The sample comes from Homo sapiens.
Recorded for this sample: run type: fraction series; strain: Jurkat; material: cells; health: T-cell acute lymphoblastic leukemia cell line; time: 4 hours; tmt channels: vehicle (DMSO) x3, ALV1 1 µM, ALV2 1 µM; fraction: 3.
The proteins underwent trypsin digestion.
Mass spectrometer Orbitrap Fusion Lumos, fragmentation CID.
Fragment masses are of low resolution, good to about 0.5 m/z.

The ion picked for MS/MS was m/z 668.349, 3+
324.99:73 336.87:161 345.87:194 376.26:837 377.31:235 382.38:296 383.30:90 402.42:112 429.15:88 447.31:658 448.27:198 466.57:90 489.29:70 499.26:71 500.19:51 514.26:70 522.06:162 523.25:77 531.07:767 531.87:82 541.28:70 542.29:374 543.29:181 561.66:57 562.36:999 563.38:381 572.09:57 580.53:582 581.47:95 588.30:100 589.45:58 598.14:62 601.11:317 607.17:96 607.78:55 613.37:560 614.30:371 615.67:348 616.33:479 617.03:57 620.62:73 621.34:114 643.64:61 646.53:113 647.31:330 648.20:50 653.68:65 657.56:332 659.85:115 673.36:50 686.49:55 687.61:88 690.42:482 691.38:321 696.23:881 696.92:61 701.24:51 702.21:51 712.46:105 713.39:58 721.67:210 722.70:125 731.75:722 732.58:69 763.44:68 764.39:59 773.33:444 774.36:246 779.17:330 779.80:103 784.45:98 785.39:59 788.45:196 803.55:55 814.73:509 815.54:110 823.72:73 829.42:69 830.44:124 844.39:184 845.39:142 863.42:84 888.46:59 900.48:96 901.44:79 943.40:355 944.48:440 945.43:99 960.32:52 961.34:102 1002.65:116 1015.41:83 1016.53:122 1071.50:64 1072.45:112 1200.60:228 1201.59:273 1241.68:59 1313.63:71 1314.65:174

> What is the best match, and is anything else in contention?
VEEALAC[Carbamidomethyl]AVQELQDAK[TMT6plex]
Confidence in the match: 99%

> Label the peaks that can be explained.
376.26: y1, 447.31: y2, 562.36: y3, 690.42: y4, 345.87: y4++, 803.55: y5, 402.42: y5++, 531.07: y7++, 580.53: y8++, 616.33: y9++, 696.23: y10++, 731.75: y11++, 429.15: b4, 542.29: b5, 613.37: b6, 773.33: b7, 844.39: b8, 943.40: b9, 1071.50: b10, 1200.60: b11, 601.11: b11++, 1313.63: b12, 657.56: b12++, 721.67: b13++, 779.17: b14++, 814.73: b15++, 673.36: y4-NH3, 712.46: b13-H2O++, 514.26: a5, 377.31: y1 13C, 448.27: y2 13C, 543.29: b5 13C, 563.38: y3 13C, 774.36: b7 13C